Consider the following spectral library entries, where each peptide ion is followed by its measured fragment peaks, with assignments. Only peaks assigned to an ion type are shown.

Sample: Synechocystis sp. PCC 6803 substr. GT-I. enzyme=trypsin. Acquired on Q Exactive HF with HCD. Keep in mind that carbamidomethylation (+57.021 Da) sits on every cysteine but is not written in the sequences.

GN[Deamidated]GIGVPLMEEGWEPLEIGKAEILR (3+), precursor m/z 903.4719
mz = 211.144 | int = 11 | id = internal PL
mz = 230.077 | int = 6 | id = b3
mz = 288.203 | int = 2 | id = y2
mz = 315.166 | int = 20 | id = a4
mz = 325.150 | int = 4 | id = b4-H2O
mz = 340.187 | int = 3 | id = internal EPL
mz = 342.184 | int = 5 | id = internal PLM
mz = 343.161 | int = 6 | id = b4
mz = 372.187 | int = 6 | id = a5
mz = 382.172 | int = 8 | id = b5-H2O
mz = 400.183 | int = 8 | id = b5
mz = 401.287 | int = 3 | id = y3
mz = 471.226 | int = 6 | id = internal PLME
mz = 471.258 | int = 30 | id = a6
mz = 481.240 | int = 29 | id = b6-H2O
mz = 499.251 | int = 12 | id = b6
mz = 530.330 | int = 2 | id = y4
mz = 600.269 | int = 9 | id = internal PLMEE
mz = 601.366 | int = 6 | id = y5
mz = 619.877 | int = 11 | id = y11²⁺
mz = 657.292 | int = 4 | id = internal PLMEEG
mz = 729.462 | int = 2 | id = y6
mz = 786.483 | int = 18 | id = y7
mz = 805.948 | int = 6 | id = y14²⁺
mz = 870.470 | int = 5 | id = y15²⁺
mz = 899.567 | int = 13 | id = y8
mz = 934.991 | int = 7 | id = y16²⁺
mz = 1000.513 | int = 12 | id = y17²⁺
mz = 1028.610 | int = 7 | id = y9
mz = 1057.053 | int = 5 | id = y18²⁺
mz = 1096.577 | int = 5 | id = y19-H2O²⁺
mz = 1097.077 | int = 7 | id = y19-NH3²⁺
mz = 1105.580 | int = 100 | id = y19²⁺
mz = 1141.695 | int = 3 | id = y10
mz = 1155.115 | int = 3 | id = y20²⁺
mz = 1183.630 | int = 9 | id = y21²⁺
mz = 1238.747 | int = 62 | id = y11
mz = 1367.790 | int = 20 | id = y12
mz = 1553.868 | int = 7 | id = y13
mz = 1610.892 | int = 14 | id = y14
mz = 1739.936 | int = 6 | id = y15
mz = 1868.979 | int = 5 | id = y16
Match probability: 95%